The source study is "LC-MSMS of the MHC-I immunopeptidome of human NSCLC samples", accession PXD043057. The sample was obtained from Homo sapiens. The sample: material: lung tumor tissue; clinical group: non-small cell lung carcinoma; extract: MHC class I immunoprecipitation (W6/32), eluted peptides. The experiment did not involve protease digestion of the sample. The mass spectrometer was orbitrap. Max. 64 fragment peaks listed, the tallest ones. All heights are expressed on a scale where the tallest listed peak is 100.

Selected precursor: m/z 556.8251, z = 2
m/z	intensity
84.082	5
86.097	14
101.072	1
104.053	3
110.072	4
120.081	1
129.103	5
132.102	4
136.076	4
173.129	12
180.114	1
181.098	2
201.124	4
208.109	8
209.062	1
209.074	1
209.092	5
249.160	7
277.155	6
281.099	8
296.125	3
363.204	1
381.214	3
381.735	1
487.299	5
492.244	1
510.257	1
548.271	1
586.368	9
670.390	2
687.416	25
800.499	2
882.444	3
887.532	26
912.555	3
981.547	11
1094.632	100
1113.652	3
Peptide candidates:
1) QPSLTVRAQL 0.99
Error: +0.6 ppm
Bond coverage: 6 of 9
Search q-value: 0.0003
Residues whose order the peaks leave open: Q1-P2, R7-Q9
Interpreted peaks: imm(L/I) at 86.097 | a1 at 101.072 | y1 at 132.102 | b2-H2O at 208.109 | b2-NH3 at 209.092 | b3-NH3 at 296.125 | y4 at 487.299 | b5-NH3 at 510.257 | y5 at 586.368 | y6-NH3 at 670.390 | y6 at 687.416 | y7 at 800.499 | y8 at 887.532 | b9 at 981.547